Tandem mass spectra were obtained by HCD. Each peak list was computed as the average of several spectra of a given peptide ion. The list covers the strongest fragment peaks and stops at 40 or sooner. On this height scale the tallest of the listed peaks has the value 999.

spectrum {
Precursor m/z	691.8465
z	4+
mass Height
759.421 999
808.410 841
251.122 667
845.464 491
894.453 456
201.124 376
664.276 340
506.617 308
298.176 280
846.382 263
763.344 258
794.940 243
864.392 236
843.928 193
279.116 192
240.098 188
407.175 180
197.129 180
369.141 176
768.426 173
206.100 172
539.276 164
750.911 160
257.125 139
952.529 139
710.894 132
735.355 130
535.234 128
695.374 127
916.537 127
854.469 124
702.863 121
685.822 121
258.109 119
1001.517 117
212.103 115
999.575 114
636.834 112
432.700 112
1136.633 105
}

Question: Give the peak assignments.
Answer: 197.129 y3²⁺, 916.537 y8, 702.863 y12²⁺, 808.410 y14²⁺, 539.276 y14³⁺, 843.928 y15²⁺, 894.453 y16²⁺, 1001.517 y18²⁺, 279.116 b2, 407.175 b3, 535.234 b4, 664.276 b5, 763.344 b6, 864.392 b7, 999.575 y9-H2O, 846.382 b7-H2O, 251.122 a2, 735.355 a6, 201.124 VT internal, 212.103 PN internal, 240.098 QE-H2O internal, 257.125 QQ internal, 258.109 QE internal

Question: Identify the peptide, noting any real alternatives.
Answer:
#1 MFQQEVTITAPNGLH(+79.97)TRPAAQFVK	almost certain, 99%

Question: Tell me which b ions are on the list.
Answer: b2, b3, b4, b5, b6 and b7.

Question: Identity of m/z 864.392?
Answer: m/z 864.392 is assigned as b7, that is, the first 7 residues (MFQQEVT), charge 1+.